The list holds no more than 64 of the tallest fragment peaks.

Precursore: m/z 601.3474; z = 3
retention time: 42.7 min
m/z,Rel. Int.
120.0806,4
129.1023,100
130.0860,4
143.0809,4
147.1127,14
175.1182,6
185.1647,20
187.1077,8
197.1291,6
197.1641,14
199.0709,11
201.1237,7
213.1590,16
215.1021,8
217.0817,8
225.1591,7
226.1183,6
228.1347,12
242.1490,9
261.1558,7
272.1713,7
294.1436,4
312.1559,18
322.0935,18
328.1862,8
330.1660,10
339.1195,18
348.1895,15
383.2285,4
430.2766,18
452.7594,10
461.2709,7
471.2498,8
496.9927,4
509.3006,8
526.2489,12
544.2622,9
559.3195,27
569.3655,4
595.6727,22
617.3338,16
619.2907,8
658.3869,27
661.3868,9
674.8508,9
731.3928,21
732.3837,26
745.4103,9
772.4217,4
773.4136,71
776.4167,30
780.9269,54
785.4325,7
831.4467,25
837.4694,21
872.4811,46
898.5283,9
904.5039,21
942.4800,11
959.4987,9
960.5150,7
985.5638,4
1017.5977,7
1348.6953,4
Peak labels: y(1) +K (147.11), y(2) +N (261.16), y(3) +S (348.19), y(4) +L (461.27), y(6) +SL (661.39), y(7) +D (776.42), y(8) +K (904.50), y(8)^2 (452.76), y(9) +I (1017.60), y(9)^2 (509.30), y(11)^2 +SE (617.33), y(12) +D (1348.70), y(12)^2 (674.85), y(13)^2 +I (731.39), y(14)^2 +V (780.93), y(15)^2 +I (837.47), b(5) (569.37), b(7) +SE (785.43), b(8) +I (898.53), y(1)-H2O (129.10), y(1)-NH3 (130.09), y(14)-NH3^2 (772.42), b(2)-NH3 (225.16), prec-NH3^3 (595.67), int SEI-H2O (312.16), int VID (328.19), int SEI (330.17)
Putative peptide: KIVIDSEIKDSLLSNK
Confidence: confident, 99%
Competing matches: -
Monoisotopic mass: 1801.0197 Da
Precursor error: +0.4 ppm
Share of listed intensity explained: 47%
Backbone bonds with an ion: 13 of 15
Neutral mass: 1801.020 Da
Order not shown by the fragments: S6-E7, S11-L12

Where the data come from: This one is from Homo sapiens. MS/MS fragmentation: HCD.